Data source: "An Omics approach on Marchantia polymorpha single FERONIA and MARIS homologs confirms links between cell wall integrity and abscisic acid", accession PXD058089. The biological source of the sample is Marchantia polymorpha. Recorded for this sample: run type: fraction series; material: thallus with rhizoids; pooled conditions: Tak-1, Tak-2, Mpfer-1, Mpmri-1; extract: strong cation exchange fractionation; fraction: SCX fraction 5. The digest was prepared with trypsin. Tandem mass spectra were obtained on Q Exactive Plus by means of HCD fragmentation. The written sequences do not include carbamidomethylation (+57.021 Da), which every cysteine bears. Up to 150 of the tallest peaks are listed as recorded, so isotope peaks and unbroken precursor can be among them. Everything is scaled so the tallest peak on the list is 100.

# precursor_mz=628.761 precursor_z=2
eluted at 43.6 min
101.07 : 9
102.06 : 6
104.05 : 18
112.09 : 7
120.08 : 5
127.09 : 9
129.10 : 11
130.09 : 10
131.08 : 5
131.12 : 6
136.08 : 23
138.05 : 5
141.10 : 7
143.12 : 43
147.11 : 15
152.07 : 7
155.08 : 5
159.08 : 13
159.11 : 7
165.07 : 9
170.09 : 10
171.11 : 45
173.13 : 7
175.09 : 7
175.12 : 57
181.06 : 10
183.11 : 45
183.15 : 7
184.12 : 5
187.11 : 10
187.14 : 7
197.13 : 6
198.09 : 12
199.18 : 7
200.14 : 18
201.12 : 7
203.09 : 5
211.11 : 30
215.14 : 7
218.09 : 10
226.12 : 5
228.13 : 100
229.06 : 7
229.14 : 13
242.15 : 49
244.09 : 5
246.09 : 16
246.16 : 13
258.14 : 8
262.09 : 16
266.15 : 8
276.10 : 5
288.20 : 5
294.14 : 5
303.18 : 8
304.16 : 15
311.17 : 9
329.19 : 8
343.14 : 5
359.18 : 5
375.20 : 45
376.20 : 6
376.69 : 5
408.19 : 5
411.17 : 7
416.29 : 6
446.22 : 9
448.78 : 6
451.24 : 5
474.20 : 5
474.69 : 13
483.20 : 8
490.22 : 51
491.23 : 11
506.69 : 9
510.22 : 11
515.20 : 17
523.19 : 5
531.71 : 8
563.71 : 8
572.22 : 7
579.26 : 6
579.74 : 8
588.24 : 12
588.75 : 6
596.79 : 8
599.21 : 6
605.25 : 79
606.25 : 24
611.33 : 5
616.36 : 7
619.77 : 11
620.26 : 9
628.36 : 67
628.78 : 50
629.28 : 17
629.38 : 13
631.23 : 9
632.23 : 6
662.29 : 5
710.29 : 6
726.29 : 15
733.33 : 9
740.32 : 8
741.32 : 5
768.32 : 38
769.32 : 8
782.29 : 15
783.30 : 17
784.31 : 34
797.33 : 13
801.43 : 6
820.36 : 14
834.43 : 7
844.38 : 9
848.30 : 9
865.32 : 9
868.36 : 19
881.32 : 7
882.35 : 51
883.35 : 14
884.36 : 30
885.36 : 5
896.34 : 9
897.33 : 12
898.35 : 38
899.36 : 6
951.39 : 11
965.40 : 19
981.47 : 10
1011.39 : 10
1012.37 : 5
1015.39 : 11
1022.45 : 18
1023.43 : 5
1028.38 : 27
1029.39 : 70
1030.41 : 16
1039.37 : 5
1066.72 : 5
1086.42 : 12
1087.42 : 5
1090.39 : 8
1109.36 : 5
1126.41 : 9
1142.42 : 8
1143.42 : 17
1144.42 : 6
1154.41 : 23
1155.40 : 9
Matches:
* LNM[Oxidation]NYDDAER | 90%
Mods: oxidation on M3; Elemental formula: C50H77N15O21S; Calculated monoisotopic mass: 1255.5139 Da; Bond coverage: 9 of 9; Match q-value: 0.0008; Protein's organism: Marchantia polymorpha; Measured neutral mass: 1255.507 Da; Residues the ladder does not order: none
Ions assigned: 175.12 (y1) | 304.16 (y2) | 375.20 (y3) | 490.22 (y4) | 605.25 (y5) | 768.32 (y6) | 882.35 (y7) | 1029.39 (y8) | 515.20 (y8^2) | 572.22 (y9^2) | 228.13 (b2) | 865.32 (y7-NH3) | 1012.37 (y8-NH3) | 483.20 (y8-CH4SO^2) | 506.69 (y8-NH3^2) | 1126.41 (y9-NH3) | 563.71 (y9-NH3^2) | 211.11 (b2-NH3) | 311.17 (b3-CH4SO) | 200.14 (a2) | 262.09 (internal NM[Oxidation]) | 102.06 (immonium E) | 104.05 (immonium M) | 112.09 (immonium R-NH3) | 136.08 (immonium Y) | 229.14 (b2 M+1) | 491.23 (y4 M+1) | 606.25 (y5 M+1) | 769.32 (y6 M+1) | 883.35 (y7 M+1)
Probable co-eluting peptide: AVAMSATDGM[Oxidation]MR (2+, m/z 628.77): 171.11 (b2) | 242.15 (b3) | 510.22 (y4) | 726.29 (y6) | 797.33 (y7) | 884.36 (y8) | 951.39 (b10) | 1015.39 (y9)